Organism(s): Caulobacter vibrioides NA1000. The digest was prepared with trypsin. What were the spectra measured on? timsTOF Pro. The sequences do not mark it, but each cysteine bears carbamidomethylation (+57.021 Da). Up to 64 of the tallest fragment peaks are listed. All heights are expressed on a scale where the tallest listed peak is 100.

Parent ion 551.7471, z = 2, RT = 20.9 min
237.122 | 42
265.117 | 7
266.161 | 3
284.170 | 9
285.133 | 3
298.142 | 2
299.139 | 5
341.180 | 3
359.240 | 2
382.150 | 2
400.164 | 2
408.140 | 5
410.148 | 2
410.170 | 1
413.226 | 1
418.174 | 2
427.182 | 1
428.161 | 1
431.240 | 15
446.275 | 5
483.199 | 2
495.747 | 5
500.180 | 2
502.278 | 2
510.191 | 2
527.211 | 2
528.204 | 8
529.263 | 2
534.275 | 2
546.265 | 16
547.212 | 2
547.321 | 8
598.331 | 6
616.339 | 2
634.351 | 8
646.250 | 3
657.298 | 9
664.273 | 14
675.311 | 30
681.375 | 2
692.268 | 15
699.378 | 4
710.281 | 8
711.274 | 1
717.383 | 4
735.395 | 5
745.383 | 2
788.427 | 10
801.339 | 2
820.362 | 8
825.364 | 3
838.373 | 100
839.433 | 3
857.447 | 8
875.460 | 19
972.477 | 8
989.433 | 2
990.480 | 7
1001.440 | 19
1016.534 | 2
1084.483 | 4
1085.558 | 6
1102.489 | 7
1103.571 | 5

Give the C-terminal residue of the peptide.
Lysine, symbol K.

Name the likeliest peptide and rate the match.
1) TYYEDFHK | 0.99

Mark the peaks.
- 284.170: y2+
- 431.240: y3+
- 546.265: y4+
- 675.311: y5+
- 838.373: y6+
- 1001.440: y7+
- 265.117: b2+
- 266.161: y2-H2O+
- 413.226: y3-H2O+
- 657.298: y5-H2O+
- 820.362: y6-H2O+
- 410.170: b3-H2O+
- 237.122: a2+
- 1102.489: precursor+
- 285.133: internal FH
- 400.164: internal DFH
- 408.140: internal YED

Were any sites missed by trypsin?
Missed sites: 0.

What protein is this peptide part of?
ATP-dependent clp protease ATP-binding subunit ClpA (clpA, A0A0H3C9D6), residues 375 to 382.